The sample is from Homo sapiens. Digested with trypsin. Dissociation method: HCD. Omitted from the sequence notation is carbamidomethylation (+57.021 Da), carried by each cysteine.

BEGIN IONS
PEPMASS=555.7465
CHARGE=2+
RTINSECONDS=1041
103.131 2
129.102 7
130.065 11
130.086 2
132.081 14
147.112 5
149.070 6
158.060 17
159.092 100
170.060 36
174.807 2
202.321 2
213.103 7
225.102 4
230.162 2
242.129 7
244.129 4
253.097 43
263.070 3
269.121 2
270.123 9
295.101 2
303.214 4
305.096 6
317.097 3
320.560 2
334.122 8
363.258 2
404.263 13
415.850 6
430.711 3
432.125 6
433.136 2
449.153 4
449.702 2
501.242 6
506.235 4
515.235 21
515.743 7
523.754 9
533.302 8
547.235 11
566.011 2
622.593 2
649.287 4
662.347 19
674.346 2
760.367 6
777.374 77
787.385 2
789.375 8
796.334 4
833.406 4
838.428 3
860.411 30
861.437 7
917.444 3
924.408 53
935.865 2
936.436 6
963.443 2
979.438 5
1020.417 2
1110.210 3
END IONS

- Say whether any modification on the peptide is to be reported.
  Yes, oxidation on M2.

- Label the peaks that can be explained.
  159.09 → imm W
777.37 → y6
924.41 → y7
860.41 → y7-CH4SO
662.35 → y5
404.26 → y3
547.24 → p-NH3++
270.12 → b2-CH4SO
334.12 → b2
533.30 → y4
129.10 → y1-H2O
147.11 → y1
449.15 → b3
303.21 → y2
263.07 → M[Oxidation]D internal
130.09 → y1-NH3

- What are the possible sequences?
  WM[Oxidation]DEETRK (99%)

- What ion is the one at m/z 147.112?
  The m/z 147.112 peak is y1, meaning the last residue (K), charge 1+.

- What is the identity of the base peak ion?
  The signal at m/z 159.092 corresponds to imm W, namely the immonium ion of tryptophan.

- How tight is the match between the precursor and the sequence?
  Taking 555.7479 as the calculated m/z, the error equals -2.4 ppm.

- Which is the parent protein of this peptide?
  Endothelin-converting enzyme 1 (ECE1, P42892), residues 484 to 491.